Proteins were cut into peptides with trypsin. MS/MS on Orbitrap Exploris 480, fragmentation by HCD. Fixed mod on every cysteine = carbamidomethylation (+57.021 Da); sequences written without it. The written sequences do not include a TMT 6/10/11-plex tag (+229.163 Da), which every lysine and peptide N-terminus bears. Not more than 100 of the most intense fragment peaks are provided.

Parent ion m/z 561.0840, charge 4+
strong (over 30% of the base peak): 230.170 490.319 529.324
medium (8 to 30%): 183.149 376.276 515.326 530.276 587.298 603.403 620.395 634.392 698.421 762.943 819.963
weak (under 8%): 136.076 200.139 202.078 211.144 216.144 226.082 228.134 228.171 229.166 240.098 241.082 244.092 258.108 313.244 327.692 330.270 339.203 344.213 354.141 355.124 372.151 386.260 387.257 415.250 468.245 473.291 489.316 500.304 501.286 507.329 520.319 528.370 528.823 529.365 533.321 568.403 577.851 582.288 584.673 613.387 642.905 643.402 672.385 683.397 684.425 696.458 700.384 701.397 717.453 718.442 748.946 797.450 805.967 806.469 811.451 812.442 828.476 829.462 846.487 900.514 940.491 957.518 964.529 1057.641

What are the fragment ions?
183.149,PI-28 internal
200.139,NL-28 internal
211.144,PI internal
226.082,EN-18 internal
228.134,NL internal
230.170,intact tag
240.098,QE-18 internal
244.092,EN internal
258.108,QE internal
339.203,PIQ internal
344.213,b1
354.141,QEN-18 internal
372.151,QEN internal
376.276,y1
387.257,a2
415.250,b2
468.245,PIQE internal
473.291,y2-17
490.319,y2
520.319,b6-18^2
528.370,GIK internal
529.324,b6^2
530.276,b3
568.403,IKP internal
577.851,b7^2
582.288,PIQEN internal
587.298,b4
603.403,y3
634.392,b8^2
643.402,DGIK internal
672.385,a5
696.458,KPIQ internal
698.421,b9^2
700.384,b5
762.943,b10^2
811.451,b11-17^2
819.963,b11^2
828.476,y5-18
829.462,y5-17
846.487,y5
957.518,y6-17
1057.641,b6

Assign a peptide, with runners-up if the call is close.
#1 NADGIKPIQENLNK - 99%

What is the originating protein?
M13 family peptidase (EU348_16580, A0A411DQR6, Chryseobacterium indologenes), residues 123 to 136.

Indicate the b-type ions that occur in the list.
b1, b2, b3, b4, b5, b6, b7, b8, b9, b10 and b11.

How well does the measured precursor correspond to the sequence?
Using the theoretical m/z of 561.0847, one obtains an error of -1.3 ppm.